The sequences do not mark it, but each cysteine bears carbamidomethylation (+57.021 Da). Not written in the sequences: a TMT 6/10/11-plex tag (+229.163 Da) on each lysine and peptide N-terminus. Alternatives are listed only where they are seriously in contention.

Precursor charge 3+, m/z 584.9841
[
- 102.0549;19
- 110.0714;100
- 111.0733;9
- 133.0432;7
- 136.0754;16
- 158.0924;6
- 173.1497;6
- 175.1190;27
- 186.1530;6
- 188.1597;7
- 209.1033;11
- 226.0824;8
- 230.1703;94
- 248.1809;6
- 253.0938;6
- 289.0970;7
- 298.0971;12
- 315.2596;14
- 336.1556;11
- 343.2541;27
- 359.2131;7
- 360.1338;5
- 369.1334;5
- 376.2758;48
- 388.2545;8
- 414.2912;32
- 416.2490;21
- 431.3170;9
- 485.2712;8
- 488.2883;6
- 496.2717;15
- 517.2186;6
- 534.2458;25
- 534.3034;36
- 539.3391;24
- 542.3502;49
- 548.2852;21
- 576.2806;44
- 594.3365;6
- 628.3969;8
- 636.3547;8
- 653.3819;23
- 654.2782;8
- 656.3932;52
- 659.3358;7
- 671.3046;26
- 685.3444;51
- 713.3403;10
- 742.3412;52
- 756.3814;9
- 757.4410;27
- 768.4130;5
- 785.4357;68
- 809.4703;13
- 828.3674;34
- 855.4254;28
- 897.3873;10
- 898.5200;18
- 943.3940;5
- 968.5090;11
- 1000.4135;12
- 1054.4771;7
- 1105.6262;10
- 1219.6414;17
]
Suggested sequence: LAQNELIAHCQAR
Confidence in the match: very high
Error: +0.1 ppm
Intensity explained: 60%
Bond coverage: 10 of 12
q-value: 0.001
From protein: Aldo-keto reductase family 1 member A1 (AKR1A1, P14550)
Protein's organism: Homo sapiens
Residues the ladder does not order: C10-A12
Fragment annotation:
immonium E: 102.05
immonium H: 110.07
immonium H M+1: 111.07
immonium C(cam): 133.04
y1-17: 158.09
y1: 175.12
int AH: 209.10
tag ion: 230.17
int CQ: 289.10
int HC: 298.10
a1: 315.26
y5^2+: 336.16
b1: 343.25
int CQA: 360.13
int AHC: 369.13
b2: 414.29
y4-17: 517.22
y4: 534.25
b3: 542.35
a4: 628.40
y5-17: 654.28
b4: 656.39
y5: 671.30
y6: 742.34
a5: 757.44
b5-17: 768.41
b5: 785.44
y7: 855.43
b6: 898.52
y8: 968.51

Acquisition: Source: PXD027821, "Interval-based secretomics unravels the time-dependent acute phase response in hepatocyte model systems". Sample from Homo sapiens. The protease here was trypsin. Acquisition instrument: Q Exactive.